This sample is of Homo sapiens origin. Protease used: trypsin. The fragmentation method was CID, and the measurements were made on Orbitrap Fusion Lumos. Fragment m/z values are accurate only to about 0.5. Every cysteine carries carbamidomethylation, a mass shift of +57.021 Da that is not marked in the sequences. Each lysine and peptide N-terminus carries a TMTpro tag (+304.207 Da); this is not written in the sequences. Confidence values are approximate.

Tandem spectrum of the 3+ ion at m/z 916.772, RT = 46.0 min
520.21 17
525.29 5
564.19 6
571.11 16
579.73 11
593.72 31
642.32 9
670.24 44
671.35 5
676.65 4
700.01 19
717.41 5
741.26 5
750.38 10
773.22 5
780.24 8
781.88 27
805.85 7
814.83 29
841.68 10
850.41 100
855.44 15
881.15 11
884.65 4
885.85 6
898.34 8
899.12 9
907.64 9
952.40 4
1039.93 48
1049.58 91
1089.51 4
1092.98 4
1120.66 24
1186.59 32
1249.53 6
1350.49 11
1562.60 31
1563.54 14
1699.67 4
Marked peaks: 850.41: b13(2+) | 1049.58: y10 | 1039.93: y20(2+) | 670.24: b3 | 1186.59: b8 | 593.72: b8(2+) | 1562.60: y15 | 814.83: b12(2+) | 781.88: y15(2+) | 1120.66: y11 | 700.01: b10(2+) | 520.21: b7(2+) | 571.11: b2 | 855.44: y16(2+) | 1563.54: y15 isotope | 1350.49: y13 | 881.15: y8 | 841.68: b13-H2O(2+) or b13-NH3(2+) | 750.38: b11(2+) | 642.32: a3 or b9(2+) | 899.12: b14(2+) | 780.24: y7 | 805.85: b12-H2O(2+) | 1249.53: y12 | 564.19: y5 | 525.29: y10(2+) | 671.35: b3 isotope | 741.26: b11-H2O(2+) | 1089.51: y21(2+) | 1699.67: b13 | 952.40: y9 | 1092.98: b18(2+)
Likeliest peptide: EHVPSGQFPDTEAPATSETSNSR, confident
PTMs: only the fixed ones | Chemical formula: C109[13C]7H179N31[15N]2O44 | Calculated mass: 2747.2959 Da | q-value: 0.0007 | Taxon: Homo sapiens